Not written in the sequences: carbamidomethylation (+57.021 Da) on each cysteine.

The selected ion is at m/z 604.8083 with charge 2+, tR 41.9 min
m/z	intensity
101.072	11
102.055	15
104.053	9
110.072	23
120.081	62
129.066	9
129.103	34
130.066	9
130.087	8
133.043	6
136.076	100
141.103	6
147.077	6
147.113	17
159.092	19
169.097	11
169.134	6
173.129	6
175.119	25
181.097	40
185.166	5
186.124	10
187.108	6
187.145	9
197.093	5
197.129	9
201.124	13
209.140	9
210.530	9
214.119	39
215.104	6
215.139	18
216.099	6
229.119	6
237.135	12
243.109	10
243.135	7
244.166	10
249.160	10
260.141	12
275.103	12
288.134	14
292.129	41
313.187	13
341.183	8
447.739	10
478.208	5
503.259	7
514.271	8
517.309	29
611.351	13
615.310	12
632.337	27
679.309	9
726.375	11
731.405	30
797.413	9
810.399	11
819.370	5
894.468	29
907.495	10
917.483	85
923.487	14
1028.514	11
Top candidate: YQWVDGSVVR
Certainty: 99%
Modified residues: none
Elemental formula: C55H81N15O16
Backbone bonds with an ion: 5 of 9
From protein: Mucin-5AC-like (LOC116289460, A0A6P8H780)
Protein positions: 859-868
Observed mass: 1207.602 Da
Residues whose order the peaks leave open: Y1-Q2, G6-V9
Identified fragments: 136.076 (imm Y), 917.483 (y8), 292.129 (b2), 731.405 (y7), 517.309 (y5), 632.337 (y6), 175.119 (y1), 159.092 (imm W), 615.310 (y6-17), 275.103 (b2-17), 101.072 (imm Q), 1028.514 (y9-17), 514.271 (y9-18^2), 478.208 (b3)

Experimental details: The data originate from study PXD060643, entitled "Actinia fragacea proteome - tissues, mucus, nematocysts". In terms of species, the sample is from Actinia fragacea. Recorded for this sample: extract: SDT buffer protein extract, trypsin digest. Protein digestion was performed with trypsin. Mass spectrometer Q Exactive HF, fragmentation HCD.